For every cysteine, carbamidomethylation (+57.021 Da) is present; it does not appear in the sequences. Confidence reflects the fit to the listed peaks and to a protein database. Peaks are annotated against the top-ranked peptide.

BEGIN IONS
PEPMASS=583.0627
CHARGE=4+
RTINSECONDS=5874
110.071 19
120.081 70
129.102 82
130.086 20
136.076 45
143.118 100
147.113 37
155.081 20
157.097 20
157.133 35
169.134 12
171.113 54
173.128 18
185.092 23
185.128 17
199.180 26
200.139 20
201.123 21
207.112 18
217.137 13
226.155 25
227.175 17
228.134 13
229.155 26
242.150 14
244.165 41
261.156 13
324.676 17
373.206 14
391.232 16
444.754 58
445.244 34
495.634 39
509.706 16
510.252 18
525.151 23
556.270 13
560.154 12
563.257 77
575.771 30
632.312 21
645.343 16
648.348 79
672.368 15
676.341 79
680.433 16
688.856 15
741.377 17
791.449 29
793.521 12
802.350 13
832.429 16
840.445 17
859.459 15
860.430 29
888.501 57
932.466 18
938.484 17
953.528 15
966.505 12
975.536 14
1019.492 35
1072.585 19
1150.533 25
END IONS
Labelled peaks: 147.113: y1; 261.156: y2; 445.244: y4; 932.466: y8; 1019.492: y9; 510.252: y9^2; 1150.533: y10; 575.771: y10^2; 632.312: y11^2; 688.856: y12^2; 859.459: y15^2; 648.348: y17^3; 171.113: b2; 741.377: b7; 840.445: b8; 953.528: b9; 129.102: y1-18; 130.086: y1-17; 556.270: y5-17; 143.118: a2; 244.165: a3; 680.433: int. PKEVLL
Match: VATDPKEVLLLMSACKQPSNK (0.99)
Chemical formula: C100H173N27O32S2
Matched intensity: 40%
Cleavages seen: 13 of 20
Protein match: Synaptoporin (SYNPR, A0AAA9T295)
Protein positions: 265-285
Order not shown by the fragments: V1-A2, T3-D4, P5-K6, A14-Q17, P18-S19

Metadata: Sample: Bos taurus. Peptides were produced with trypsin as the protease. Mass spectrometer Orbitrap Exploris 480, fragmentation HCD.